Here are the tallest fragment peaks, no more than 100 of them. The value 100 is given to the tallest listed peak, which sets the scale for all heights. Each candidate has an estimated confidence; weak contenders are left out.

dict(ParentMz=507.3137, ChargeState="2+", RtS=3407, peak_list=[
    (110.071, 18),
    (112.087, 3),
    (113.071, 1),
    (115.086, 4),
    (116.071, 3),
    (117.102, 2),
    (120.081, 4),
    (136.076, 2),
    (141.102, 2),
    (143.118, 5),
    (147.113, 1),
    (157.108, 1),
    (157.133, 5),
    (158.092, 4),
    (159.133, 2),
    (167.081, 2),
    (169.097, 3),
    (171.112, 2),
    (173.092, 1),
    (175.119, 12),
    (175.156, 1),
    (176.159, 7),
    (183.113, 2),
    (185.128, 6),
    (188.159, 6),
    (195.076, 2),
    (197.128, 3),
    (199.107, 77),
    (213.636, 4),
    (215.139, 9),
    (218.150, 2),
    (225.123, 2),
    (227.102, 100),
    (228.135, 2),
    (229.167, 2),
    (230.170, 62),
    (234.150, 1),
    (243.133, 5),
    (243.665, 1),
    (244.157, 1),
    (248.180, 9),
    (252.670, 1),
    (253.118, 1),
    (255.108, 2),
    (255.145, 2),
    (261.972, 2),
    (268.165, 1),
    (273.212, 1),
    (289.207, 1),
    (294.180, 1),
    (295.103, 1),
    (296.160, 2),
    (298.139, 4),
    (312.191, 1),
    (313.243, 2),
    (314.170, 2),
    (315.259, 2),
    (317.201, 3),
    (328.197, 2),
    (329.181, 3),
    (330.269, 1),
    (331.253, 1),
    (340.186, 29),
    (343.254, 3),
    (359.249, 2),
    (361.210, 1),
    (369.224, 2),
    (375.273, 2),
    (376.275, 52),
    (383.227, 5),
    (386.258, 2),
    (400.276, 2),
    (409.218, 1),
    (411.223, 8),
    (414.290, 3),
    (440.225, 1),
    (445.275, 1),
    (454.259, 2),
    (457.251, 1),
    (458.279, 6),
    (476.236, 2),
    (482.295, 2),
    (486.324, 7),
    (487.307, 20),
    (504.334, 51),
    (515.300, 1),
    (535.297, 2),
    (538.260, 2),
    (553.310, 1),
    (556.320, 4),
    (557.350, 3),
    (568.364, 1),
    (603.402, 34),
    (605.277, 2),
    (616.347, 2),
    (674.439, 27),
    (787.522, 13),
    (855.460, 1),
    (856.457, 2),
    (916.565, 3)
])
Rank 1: PELAVQK(+229.16) (0.99)
Modifications: a TMT 6/10/11-plex tag on K7; Precursor error: +0.8 ppm; Bond coverage: 6 of 6; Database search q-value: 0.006; From protein: 26S proteasome non-ATPase regulatory subunit 7 (PSMD7, P51665); Location: 2-8; Precursor neutral mass: 1012.613 Da; Order taken from the database: none
Peak assignments: {"int(AV-28)": 143.12, "int(LA-28)": 157.13, "int(AV)": 171.11, "int(LA)": 185.13, "a2": 199.11, "int(EL-28)": 215.14, "int(EL-18)": 225.12, "b2": 227.10, "int(VQ)": 228.14, "intact tag": 230.17, "int(EL)": 243.13, "int(ELA-18)": 296.16, "a3": 312.19, "int(ELA)": 314.17, "b3": 340.19, "y1-17": 359.25, "y1": 376.28, "a4": 383.23, "b4": 411.22, "y2-18": 486.32, "y2-17": 487.31, "y2": 504.33, "y3": 603.40, "y4": 674.44, "y5": 787.52, "y6": 916.57}

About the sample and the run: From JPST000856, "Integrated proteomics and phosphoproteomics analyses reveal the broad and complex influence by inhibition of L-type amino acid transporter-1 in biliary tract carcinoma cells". In terms of species, the sample is from Homo sapiens. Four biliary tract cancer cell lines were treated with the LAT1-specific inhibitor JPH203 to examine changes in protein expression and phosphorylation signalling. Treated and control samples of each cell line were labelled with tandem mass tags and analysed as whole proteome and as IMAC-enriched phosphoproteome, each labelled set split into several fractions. The sample: strain: KKU-100; material: biliary tract cancer cells; extract: whole proteome. The digestion used trypsin. The instrument used was Q Exactive.